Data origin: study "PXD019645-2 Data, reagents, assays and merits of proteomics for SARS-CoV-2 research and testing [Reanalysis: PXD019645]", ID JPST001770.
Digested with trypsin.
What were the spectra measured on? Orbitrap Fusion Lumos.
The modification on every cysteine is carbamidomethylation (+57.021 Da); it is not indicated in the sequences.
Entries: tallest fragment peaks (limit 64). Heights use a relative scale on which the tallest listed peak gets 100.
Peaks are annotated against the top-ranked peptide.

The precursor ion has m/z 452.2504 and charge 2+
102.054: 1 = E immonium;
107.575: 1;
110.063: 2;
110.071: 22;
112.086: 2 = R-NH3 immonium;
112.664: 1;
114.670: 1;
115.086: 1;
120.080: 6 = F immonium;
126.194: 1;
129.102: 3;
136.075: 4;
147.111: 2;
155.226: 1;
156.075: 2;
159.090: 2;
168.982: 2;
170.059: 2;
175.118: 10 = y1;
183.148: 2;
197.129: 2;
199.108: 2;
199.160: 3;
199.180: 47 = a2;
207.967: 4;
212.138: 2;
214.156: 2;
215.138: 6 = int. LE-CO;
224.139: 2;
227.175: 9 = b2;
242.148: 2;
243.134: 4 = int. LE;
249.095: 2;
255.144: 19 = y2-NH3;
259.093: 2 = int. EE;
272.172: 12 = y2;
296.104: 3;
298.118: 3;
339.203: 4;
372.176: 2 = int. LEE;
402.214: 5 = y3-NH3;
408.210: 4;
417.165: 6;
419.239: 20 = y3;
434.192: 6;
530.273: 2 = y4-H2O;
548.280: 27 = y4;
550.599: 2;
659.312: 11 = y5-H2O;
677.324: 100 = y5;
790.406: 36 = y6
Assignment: LLEEFPR [0.99]
Modifications: none | Chemical formula: C42H66N10O12 | Calculated mass: 902.4862 Da | Precursor mass error: +0.1 ppm | Order not shown by the fragments: none